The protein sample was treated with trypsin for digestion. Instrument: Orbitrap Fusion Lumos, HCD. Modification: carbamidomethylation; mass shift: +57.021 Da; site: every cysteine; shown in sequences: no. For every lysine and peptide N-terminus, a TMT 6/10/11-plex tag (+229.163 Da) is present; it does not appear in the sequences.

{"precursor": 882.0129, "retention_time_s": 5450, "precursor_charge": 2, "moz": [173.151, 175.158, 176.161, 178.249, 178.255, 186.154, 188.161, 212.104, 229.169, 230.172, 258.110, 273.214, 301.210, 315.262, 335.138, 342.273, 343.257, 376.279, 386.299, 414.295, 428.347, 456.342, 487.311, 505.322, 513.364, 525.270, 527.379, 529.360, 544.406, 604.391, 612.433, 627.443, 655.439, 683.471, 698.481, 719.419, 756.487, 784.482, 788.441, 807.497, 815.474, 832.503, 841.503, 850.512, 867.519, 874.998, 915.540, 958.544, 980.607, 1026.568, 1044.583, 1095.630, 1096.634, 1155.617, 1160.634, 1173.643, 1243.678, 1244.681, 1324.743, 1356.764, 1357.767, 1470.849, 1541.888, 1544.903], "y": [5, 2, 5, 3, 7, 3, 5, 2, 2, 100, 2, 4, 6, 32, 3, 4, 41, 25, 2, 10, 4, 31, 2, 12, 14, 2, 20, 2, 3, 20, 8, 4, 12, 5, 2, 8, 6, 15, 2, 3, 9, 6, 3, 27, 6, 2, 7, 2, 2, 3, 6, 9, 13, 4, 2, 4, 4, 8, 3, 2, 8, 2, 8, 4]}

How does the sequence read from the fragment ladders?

Precursor: m/z 882.0129; charge: 2+; neutral mass: 1762.011 Da.

y ions read from the C-terminal end; the starting point is water plus a proton (19.018):
y1 376.279: +357.261 = K(+229.16)
y2 505.322: +129.043 = E
y3 604.391: +99.069 = V
y4 719.419: +115.028 = D
y5 832.503: +113.084 = L/I
The gap from the last y ion to the whole peptide (MH+) is 930.52, which corresponds to unidentified residues

Stepping through the b ions from the N-terminus, beginning from a proton (1.007):
b1 343.257: +342.250 = L/I with the terminal +229.16
b2 456.342: +113.085 = L/I
b3 527.379: +71.037 = A
b4 655.439: +128.060 = Q
b5 784.482: +129.043 = E

From b 784.482, y 832.503 and the neutral mass: 147.04 = M(+15.99)

Sequence matched: ILAQEM(ox)LDVEK (theoretical mass 1761.995 Da). The steps do not tell L from I, so the letters chosen there are not shown by the ladders.

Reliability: very strong
Annotation: 230.172 -> whole tag; 258.110 -> internal QE; 315.262 -> a1; 343.257 -> b1; 376.279 -> y1; 428.347 -> a2; 456.342 -> b2; 487.311 -> y2-18; 505.322 -> y2; 527.379 -> b3; 604.391 -> y3; 627.443 -> a4; 655.439 -> b4; 719.419 -> y4; 756.487 -> a5; 784.482 -> b5; 815.474 -> y5-17; 832.503 -> y5; 867.519 -> b6-64; 915.540 -> y6-64; 980.607 -> b7-64; 1044.583 -> y7-64; 1095.630 -> b8-64; 1243.678 -> y9-64; 1356.764 -> y10-64